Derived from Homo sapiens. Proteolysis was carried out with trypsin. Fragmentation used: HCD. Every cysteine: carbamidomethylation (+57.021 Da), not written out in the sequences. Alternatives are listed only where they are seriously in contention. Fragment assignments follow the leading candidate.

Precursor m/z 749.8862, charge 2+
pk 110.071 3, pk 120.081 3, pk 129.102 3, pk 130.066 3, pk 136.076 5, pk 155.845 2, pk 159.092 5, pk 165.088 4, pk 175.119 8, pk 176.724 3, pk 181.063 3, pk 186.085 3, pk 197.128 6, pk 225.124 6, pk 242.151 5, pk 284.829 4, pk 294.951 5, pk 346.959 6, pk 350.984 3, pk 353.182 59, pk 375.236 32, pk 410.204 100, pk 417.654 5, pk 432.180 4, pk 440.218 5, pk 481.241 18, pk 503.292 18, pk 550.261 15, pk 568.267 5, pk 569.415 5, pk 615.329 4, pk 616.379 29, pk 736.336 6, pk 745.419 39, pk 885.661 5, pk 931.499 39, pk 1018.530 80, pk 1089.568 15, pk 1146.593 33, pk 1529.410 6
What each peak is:
ion	m/z
y1 +R	175.119
y3 +SL	375.236
y4 +Q	503.292
y5 +L	616.379
y6 +E	745.419
y7 +W	931.499
y8 +S	1018.530
y9 +A	1089.568
y10 +G	1146.593
b2 +(pyro)-QL	225.124
b3 +Q	353.182
b4 +G	410.204
b5 +A	481.241
b6 +S	568.267
b6-H2O	550.261
b7-H2O	736.336
a2	197.128
int(LQ)	242.151
immonium W	159.092
Peptide call: (pyro)-QLQGASWELQSLR 0.99
Elemental formula: C66H103N19O21; Precursor error: +0.2 ppm; Protein: Zinc finger protein 396 (ZNF396, Q96N95); Residues: 173-185; Taxon: Homo sapiens; Neutral mass: 1497.758 Da; Stretches of unproven order: Q1-L2, S11-L12